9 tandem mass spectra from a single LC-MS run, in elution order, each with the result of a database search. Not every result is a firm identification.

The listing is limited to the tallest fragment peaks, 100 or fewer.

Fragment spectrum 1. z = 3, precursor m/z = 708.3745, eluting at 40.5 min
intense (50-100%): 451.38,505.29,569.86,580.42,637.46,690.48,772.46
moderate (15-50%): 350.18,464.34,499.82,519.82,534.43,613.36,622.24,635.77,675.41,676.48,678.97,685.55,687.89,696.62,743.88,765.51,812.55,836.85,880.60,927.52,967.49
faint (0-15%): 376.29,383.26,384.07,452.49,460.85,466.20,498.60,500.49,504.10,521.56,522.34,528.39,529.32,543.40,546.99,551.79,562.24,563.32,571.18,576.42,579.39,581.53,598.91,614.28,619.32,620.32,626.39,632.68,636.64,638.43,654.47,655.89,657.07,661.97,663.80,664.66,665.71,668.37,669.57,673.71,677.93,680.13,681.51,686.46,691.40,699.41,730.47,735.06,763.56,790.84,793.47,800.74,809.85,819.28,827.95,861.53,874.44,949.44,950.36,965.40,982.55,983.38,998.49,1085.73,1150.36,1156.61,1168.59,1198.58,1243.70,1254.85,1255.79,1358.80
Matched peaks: 451.38 [y1]; 580.42 [y2]; 637.46 [y3]; 765.51 [y4]; 383.26 [y4^2+]; 880.60 [y5]; 967.49 [y6]; 519.82 [y7^2+]; 563.32 [y8^2+]; 598.91 [y9^2+]; 809.85 [y13^2+]; 874.44 [y14^2+]; 376.29 [b1]; 505.29 [b2]; 699.41 [b4]; 812.55 [b5]; 927.52 [b6]; 998.49 [b7]; 499.82 [b7^2+]; 1085.73 [b8]; 543.40 [b8^2+]; 1156.61 [b9]; 1243.70 [b10]; 622.24 [b10^2+]; 1358.80 [b11]; 743.88 [b12^2+]; 772.46 [b13^2+]; 836.85 [b14^2+]; 681.51 [b4-H2O]; 534.43 [b8-H2O^2+]; 569.86 [b9-H2O^2+]; 613.36 [b10-H2O^2+]; 735.06 [b12-H2O^2+]; 763.56 [b13-H2O^2+]; 827.95 [b14-H2O^2+]; 452.49 [y1 13C]; 581.53 [y2 13C]; 638.43 [y3 13C]
Leading candidate: [+304.2071]-AEPPLN[+0.9840]ASASDQGEK[+304.2071] [confident]

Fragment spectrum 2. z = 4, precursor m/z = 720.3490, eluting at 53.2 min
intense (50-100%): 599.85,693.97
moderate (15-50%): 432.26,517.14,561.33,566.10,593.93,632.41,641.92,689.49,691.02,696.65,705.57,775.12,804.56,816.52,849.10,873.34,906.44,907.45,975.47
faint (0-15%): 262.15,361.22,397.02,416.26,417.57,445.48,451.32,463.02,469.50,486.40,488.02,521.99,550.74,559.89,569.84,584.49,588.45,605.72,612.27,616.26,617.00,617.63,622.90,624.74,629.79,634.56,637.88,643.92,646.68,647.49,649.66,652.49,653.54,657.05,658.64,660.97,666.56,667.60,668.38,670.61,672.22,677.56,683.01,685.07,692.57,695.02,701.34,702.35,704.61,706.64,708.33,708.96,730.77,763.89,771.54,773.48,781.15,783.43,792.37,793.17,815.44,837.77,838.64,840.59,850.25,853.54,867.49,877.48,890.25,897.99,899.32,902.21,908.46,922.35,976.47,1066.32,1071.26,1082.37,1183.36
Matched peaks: none made
Leading candidate: no peptide assigned

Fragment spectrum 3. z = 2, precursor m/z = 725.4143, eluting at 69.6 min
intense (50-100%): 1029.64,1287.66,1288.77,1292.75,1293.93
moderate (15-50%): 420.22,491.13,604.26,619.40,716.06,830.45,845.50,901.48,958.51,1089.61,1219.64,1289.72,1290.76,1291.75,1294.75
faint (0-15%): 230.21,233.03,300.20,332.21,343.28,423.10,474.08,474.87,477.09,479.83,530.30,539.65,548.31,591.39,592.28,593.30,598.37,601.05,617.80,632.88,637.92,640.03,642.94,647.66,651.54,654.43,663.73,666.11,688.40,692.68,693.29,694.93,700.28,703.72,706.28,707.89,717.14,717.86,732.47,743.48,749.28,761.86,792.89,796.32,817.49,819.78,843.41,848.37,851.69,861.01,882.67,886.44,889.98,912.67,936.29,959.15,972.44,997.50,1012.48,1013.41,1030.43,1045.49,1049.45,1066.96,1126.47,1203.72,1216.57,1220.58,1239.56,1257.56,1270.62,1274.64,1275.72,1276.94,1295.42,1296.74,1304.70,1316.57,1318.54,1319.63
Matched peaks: 491.13 [y4]; 604.26 [y5]; 830.45 [y7]; 901.48 [y8]; 1029.64 [y9]; 420.22 [b1]; 548.31 [b2]; 619.40 [b3]; 732.47 [b4]; 845.50 [b5]; 958.51 [b6]; 1089.61 [b7]; 1203.72 [b8]; 1274.64 [b9]; 1012.48 [y9-NH3]; 530.30 [b2-H2O]; 1257.56 [b9-NH3]; 591.39 [a3]; 817.49 [a5]; 716.06 [precursor-H2O^2+]; 1275.72 [b9 13C]
Leading candidate: [+304.2071]-DQALILMNAR with an M+1 precursor [confident]

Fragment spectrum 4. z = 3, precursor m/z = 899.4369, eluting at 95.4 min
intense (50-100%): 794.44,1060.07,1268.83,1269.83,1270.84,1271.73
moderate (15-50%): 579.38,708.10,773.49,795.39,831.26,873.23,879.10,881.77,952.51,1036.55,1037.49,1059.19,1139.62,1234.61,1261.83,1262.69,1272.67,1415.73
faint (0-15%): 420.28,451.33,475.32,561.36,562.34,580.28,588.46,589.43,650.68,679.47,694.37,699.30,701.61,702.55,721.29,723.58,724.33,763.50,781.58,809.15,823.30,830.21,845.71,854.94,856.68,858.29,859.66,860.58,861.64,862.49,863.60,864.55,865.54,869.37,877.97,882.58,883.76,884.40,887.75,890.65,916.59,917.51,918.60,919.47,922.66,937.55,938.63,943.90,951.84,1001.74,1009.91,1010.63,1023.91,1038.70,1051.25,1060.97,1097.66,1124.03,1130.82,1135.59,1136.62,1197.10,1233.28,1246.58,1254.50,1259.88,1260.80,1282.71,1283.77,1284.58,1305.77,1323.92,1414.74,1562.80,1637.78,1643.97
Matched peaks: 451.33 [y1]; 579.38 [y2]; 694.37 [y3]; 1246.58 [y8]; 1414.74 [y10]; 708.10 [y10^2+]; 781.58 [y11^2+]; 831.26 [y12^2+]; 1059.19 [y16^2+]; 420.28 [b1]; 679.47 [b3]; 794.44 [b4]; 1036.55 [b6]; 1135.59 [b7]; 1282.71 [b8]; 830.21 [b12^2+]; 937.55 [b14^2+]; 561.36 [y2-H2O]; 877.97 [b13-H2O^2+]; 562.34 [b2-H2O or y2-NH3]; 795.39 [b4 13C]; 1037.49 [b6 13C]; 1136.62 [b7 13C]; 1283.77 [b8 13C]
Leading candidate: [+304.2071]-DC[+57.0215]VDIEVFPAGENTEDQK[+304.2071] and a sodium ion in place of a proton (+21.982 Da), position not fixed by the fragments [fairly confident]

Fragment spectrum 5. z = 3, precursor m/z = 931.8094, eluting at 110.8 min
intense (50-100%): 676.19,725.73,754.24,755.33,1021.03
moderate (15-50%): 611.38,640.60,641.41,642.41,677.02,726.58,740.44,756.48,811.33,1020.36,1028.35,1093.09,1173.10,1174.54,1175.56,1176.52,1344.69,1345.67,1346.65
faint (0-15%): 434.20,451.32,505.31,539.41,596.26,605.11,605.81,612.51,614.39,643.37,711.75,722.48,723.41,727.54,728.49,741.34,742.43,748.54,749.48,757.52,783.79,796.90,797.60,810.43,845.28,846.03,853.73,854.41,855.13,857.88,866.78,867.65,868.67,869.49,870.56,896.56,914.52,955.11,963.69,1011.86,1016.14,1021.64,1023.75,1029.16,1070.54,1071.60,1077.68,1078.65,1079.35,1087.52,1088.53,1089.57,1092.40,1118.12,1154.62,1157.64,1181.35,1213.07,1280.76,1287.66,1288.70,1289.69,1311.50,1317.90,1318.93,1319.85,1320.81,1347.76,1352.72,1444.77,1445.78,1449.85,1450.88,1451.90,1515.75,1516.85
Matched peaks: 451.32 [y1]; 611.38 [y2]; 740.44 [y3]; 869.49 [y4]; 1087.52 [y5]; 1174.54 [y6]; 1287.66 [y7]; 1344.69 [y8]; 1020.36 [y16^2+]; 434.20 [b1]; 505.31 [b2]; 642.41 [b3]; 755.33 [b4]; 1077.68 [b8]; 539.41 [b8^2+]; 605.11 [b9^2+]; 640.60 [b10^2+]; 676.19 [b11^2+]; 1449.85 [b12]; 725.73 [b12^2+]; 754.24 [b13^2+]; 810.43 [b14^2+]; 854.41 [b15^2+]; 1092.40 [b18^2+]; 723.41 [y3-NH3]; 1070.54 [y5-NH3]; 614.39 [a3]; 612.51 [y2 13C]; 643.37 [b3 13C]; 756.48 [b4 13C]; 1288.70 [y7 13C]
Leading candidate: [+304.2071]-EAHLPPGAMAAVGLSW[+31.9898]EEC[+57.0215]K[+304.2071] [fairly confident]

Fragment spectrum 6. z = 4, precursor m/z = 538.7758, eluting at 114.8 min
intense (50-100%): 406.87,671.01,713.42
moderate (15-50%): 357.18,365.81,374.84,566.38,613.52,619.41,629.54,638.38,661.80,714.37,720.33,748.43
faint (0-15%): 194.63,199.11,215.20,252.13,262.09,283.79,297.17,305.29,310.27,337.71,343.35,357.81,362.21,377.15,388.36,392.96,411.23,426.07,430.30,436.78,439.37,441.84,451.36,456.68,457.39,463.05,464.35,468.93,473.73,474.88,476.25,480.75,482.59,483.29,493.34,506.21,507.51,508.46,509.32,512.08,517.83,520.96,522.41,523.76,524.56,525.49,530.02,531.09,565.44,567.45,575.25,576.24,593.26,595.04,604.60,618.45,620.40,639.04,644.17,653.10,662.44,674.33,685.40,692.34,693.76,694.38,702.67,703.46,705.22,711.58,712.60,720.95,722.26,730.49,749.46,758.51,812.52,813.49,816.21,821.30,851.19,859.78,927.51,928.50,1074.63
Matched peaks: 451.36 [y1]; 522.41 [y2]; 619.41 [y3]; 748.43 [y4]; 374.84 [y4^2+]; 613.52 [y8^2+]; 671.01 [y9^2+]; 720.33 [y10^2+]; 362.21 [b1]; 509.32 [b2]; 566.38 [b3]; 713.42 [b4]; 812.52 [b5]; 406.87 [b5^2+]; 927.51 [b6]; 1074.63 [b7]; 595.04 [b8^2+]; 638.38 [b9^2+]; 702.67 [b10^2+]; 661.80 [y9-H2O^2+]; 711.58 [y10-H2O^2+]; 629.54 [b9-H2O^2+]; 567.45 [b3 13C]; 620.40 [y3 13C]; 714.37 [b4 13C]; 749.46 [y4 13C]; 813.49 [b5 13C]; 928.50 [b6 13C]
Leading candidate: [+304.2071]-GFGFVDFNSEED[-18.0106]AK[+304.2071] [fairly confident]; alternatively [+304.2071]-GFGFVDFNSEE[-18.0106]DAK[+304.2071] [doubtful]
The peaks do not settle the modification site.

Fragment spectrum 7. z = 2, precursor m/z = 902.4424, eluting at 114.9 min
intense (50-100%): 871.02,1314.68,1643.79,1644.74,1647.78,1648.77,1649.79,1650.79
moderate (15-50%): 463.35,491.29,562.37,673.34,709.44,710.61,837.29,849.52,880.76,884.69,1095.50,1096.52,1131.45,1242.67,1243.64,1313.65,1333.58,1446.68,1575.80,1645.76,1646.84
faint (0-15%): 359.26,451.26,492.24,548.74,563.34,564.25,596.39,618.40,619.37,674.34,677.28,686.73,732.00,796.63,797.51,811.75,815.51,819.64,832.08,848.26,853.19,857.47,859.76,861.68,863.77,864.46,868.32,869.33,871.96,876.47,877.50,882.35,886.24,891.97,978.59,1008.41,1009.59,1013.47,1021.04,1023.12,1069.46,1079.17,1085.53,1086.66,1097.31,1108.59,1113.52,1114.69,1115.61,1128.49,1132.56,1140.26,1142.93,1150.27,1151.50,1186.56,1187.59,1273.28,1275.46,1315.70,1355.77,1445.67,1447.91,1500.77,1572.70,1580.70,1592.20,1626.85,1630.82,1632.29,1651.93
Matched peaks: 359.26 [y3]; 1008.41 [y8]; 1095.50 [y9]; 1242.67 [y10]; 1313.65 [y11]; 491.29 [b1]; 562.37 [b2]; 709.44 [b3]; 1013.47 [b6]; 1445.67 [b9]; 673.34 [y5-NH3]; 1096.52 [b7-H2O]; 1314.68 [b8-H2O]; 463.35 [a1]; 674.34 [y5-NH3 13C]; 1009.59 [y8 13C]; 1315.70 [b8-H2O 13C]
Leading candidate: [+304.2071]-WAFSC[+57.0215]GTW[+31.9898]LPSR [fairly confident]

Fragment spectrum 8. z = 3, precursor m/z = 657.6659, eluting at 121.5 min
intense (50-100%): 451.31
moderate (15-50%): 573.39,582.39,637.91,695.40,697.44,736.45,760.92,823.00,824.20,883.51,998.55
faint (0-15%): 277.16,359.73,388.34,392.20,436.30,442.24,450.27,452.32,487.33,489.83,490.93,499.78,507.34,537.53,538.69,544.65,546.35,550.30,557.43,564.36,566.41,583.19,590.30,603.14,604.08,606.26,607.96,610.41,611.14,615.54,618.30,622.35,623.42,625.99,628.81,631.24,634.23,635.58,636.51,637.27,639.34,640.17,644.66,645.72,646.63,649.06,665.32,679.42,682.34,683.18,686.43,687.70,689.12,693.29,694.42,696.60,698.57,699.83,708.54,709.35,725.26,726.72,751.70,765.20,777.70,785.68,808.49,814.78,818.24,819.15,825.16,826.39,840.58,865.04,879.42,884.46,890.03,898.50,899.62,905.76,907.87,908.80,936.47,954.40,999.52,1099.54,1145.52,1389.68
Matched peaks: 451.31 [y1]; 582.39 [y2]; 697.44 [y3]; 618.30 [y7^2+]; 436.30 [b1]; 507.34 [b2]; 665.32 [b4]; 736.45 [b5]; 883.51 [b6]; 442.24 [b6^2+]; 998.55 [b7]; 499.78 [b7^2+]; 1145.52 [b8]; 573.39 [b8^2+]; 637.91 [b9^2+]; 1389.68 [b10]; 695.40 [b10^2+]; 760.92 [b11^2+]; 679.42 [y3-H2O]; 808.49 [y4-H2O]; 546.35 [b3-H2O]; 686.43 [b10-H2O^2+]; 452.32 [y1 13C]; 583.19 [y2 13C]; 698.57 [y3 13C]; 884.46 [b6 13C]; 999.52 [b7 13C]
Leading candidate: [+304.2071]-MAGTAFDFEN[+0.9840]MK[+304.2071] [confident]

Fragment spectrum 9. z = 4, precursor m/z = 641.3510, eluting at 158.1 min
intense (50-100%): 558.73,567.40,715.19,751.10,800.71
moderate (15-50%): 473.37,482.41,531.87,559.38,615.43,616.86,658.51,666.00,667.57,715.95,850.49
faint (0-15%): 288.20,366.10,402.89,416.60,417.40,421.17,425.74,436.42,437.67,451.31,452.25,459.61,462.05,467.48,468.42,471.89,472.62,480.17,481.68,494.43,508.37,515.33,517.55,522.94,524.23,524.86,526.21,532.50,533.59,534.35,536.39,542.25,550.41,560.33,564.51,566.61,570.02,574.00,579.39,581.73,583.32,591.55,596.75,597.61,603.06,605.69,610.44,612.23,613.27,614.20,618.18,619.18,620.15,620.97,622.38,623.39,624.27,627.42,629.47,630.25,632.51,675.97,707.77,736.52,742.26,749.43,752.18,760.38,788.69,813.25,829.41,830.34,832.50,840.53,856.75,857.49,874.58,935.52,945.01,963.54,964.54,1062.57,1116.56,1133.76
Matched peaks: 288.20 [y2]; 524.23 [y9^2+]; 1116.56 [y10]; 558.73 [y10^2+]; 615.43 [y11^2+]; 666.00 [y12^2+]; 751.10 [y14^2+]; 800.71 [y15^2+]; 850.49 [b5]; 425.74 [b5^2+]; 963.54 [b6]; 482.41 [b6^2+]; 1062.57 [b7]; 531.87 [b7^2+]; 1133.76 [b8]; 567.40 [b8^2+]; 616.86 [b9^2+]; 667.57 [b10^2+]; 515.33 [b2-H2O]; 832.50 [b5-H2O]; 658.51 [b10-H2O^2+]; 964.54 [b6 13C]
Leading candidate: [+304.2071]-DITDTLVAVTIS[-18.0106]EGAHHLDLR [tentative]; alternatively [+304.2071]-DITDTLVAVTISEGAHHLD[-18.0106]LR [doubtful]; alternatively [+304.2071]-DITDTLVAVTISE[-18.0106]GAHHLDLR [doubtful]
The peaks do not settle the modification site.

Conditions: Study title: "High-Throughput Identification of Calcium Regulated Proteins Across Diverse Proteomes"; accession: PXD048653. Organism of origin: Homo sapiens. Sample conditions: strain: HEK293T; material: cell lysate, soluble fraction after heating; treatment: thermal gradient 42-62 °C (PISA); fraction: 3. The proteins were cleaved with trypsin. Tandem mass spectra were obtained on Orbitrap Eclipse by means of CID fragmentation. Low-resolution MS/MS; allow 0.5 m/z on fragment masses.